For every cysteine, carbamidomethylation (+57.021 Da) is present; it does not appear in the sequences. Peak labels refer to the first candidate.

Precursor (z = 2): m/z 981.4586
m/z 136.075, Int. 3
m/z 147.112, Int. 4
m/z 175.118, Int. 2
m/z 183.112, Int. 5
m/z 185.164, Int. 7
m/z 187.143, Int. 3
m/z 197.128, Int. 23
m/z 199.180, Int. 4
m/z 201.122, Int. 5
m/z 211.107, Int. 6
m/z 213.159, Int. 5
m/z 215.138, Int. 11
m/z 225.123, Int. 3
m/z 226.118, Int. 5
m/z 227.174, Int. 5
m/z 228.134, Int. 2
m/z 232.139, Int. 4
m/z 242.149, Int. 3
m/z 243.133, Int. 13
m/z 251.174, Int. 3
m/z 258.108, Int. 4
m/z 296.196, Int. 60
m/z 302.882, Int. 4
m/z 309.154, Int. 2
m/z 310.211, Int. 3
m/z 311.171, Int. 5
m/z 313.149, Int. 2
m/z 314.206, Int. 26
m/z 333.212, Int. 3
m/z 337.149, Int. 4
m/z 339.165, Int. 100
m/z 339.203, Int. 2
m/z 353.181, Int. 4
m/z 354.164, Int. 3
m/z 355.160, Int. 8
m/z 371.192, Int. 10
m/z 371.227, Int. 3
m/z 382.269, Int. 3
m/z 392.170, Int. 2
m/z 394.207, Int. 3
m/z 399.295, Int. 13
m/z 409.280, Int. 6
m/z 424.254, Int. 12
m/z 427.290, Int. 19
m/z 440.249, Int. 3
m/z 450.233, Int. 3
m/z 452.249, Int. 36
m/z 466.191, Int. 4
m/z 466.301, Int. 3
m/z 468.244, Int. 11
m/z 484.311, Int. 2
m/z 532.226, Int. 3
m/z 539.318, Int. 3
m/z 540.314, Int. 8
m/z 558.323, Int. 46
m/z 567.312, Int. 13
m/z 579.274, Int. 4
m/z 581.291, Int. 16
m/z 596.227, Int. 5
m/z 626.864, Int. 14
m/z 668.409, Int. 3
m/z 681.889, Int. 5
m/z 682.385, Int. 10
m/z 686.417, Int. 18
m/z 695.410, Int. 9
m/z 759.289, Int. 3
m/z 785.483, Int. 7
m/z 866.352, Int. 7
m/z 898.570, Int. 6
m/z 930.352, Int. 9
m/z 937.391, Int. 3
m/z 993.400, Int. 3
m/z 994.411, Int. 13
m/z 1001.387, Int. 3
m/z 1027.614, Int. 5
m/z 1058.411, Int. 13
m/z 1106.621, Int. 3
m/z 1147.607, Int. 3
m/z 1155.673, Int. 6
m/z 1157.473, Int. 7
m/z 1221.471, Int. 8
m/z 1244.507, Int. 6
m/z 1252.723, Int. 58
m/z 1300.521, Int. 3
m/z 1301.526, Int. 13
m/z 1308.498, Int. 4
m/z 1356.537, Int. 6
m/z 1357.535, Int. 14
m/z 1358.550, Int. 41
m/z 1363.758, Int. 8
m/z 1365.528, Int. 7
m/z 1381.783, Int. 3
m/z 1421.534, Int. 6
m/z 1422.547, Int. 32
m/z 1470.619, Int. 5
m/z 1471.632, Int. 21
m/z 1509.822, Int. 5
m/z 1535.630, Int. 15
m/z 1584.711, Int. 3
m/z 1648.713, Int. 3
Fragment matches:
296.196 b3-H2O
1358.550 y14-CH4SO
1422.547 y14
314.206 b3
197.128 b2-H2O
1471.632 y15-CH4SO
427.290 b4
1535.630 y15
399.295 a4
1058.411 y10
994.411 y10-CH4SO
1301.526 y13-CH4SO
215.138 b2
930.352 y8
1221.471 y11
1365.528 y13
1157.473 y11-CH4SO
866.352 y8-CH4SO
409.280 b4-H2O
1244.507 y12-CH4SO
596.227 y5
1308.498 y12
232.139 y2
1584.711 y16-CH4SO
759.289 y6
937.391 y9-CH4SO
1648.713 y16
187.143 a2
532.226 y5-CH4SO
136.075 immonium Y
1001.387 y9
175.118 y1
228.134 internal IGG
392.170 y3
Leading candidate: ITVIIGGSYGAGNYGM[+15.9949]CGR
Conf.: 0.99
Could also be: nothing close
Modifications: oxidation on M16; Mass error: -5.5 ppm; Matched intensity: 40%; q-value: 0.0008; Protein's organism: Mus musculus; Neutral mass: 1960.903 Da; Order not fixed by the main ion series: I1-T2, G12-N13, G15-M16

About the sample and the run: This sample is of Mus musculus origin. Digested with trypsin. Peptides were fragmented with HCD and the spectra were recorded on Q Exactive.